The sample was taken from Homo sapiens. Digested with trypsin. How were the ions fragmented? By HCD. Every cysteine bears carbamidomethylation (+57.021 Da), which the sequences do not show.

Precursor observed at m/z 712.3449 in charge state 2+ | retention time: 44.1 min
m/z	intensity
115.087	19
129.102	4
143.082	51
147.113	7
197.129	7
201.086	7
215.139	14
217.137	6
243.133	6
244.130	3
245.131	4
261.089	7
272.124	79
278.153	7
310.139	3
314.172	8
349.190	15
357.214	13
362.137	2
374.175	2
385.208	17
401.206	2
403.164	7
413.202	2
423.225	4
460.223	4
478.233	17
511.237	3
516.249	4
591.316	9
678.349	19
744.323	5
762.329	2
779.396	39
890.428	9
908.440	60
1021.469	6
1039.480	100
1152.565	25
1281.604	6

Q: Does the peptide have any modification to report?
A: Yes. To report: deamidation on Q10.

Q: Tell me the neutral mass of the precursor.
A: The calculation (m/z − 1.00728) × 2 returns 1422.675 Da.

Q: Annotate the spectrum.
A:
a2 115.087
y1-H2O 129.102
b2 143.082
y1 147.113
internal AE 201.086
internal EI-CO 215.139
internal IM-CO 217.137
internal EI 243.133
a3 244.130
internal IM 245.131
internal ME 261.089
b3 272.124
y2 278.153
internal AEI 314.172
y3 349.190
a4 357.214
internal MET 362.137
internal EIM 374.175
b4 385.208
internal SIQ[+0.9840]A 401.206
y4-H2O 460.223
y4 478.233
y9-H2O++ 511.237
b5 516.249
y5 591.316
y6 678.349
y7 779.396
y8-H2O 890.428
y8 908.440
y9-H2O 1021.469
y9 1039.480
y10 1152.565
y11 1281.604

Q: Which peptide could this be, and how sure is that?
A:
1) AAEIMETSIQ[+0.9840]AMK - 99%

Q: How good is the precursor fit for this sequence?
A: The calculated m/z is 712.3440, so the error is +1.3 ppm.

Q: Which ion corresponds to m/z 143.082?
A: The peak at m/z 143.082 is the ion b2, which here means the first 2 residues (AA), charge 1+.

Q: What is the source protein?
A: Thyroid peroxidase (TPO, P07202), residues 90 to 102.

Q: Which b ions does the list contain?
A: b2, b3, b4 and b5.